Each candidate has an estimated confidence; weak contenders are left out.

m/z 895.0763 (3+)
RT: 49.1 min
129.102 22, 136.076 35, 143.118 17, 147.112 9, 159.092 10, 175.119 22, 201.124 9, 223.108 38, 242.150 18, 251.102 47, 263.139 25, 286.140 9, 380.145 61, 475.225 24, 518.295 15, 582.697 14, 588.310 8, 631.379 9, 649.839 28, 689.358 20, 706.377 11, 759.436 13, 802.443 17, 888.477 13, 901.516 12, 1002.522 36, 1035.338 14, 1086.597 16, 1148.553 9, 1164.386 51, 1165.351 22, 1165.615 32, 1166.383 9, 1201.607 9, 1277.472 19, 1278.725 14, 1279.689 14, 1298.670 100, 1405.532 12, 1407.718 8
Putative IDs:
  SAH[+57.0215]EC[+57.0215]YDDEIQLYNEQIETLR (0.30)
  [+57.0215]-SAHEC[+57.0215]YDDEIQLYNEQIETLR (0.10)
  SAHE[+57.0215]C[+57.0215]YDDEIQLYNEQIETLR (0.10)
  SAHEC[+57.0215]YD[+57.0215]DEIQLYNEQIETLR (0.05)
Positional isomers that this scan does not fully resolve.
Peaks accounted for, taking the likeliest candidate:
136.076  imm Y
175.119  y1
518.295  y4
582.697  b9++
631.379  y5
759.436  y6
888.477  y7
1002.522  y8
1035.338  b8
1148.553  y9-NH3
1164.386  b9
1277.472  b10
1405.532  b11

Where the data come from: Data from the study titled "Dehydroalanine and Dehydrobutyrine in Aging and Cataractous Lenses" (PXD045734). Origin (species): Homo sapiens. Sample details: material: lens fiber cells; extract: urea-insoluble fraction; lens region: cortex. Enzyme: trypsin. These are HCD spectra acquired on Q Exactive.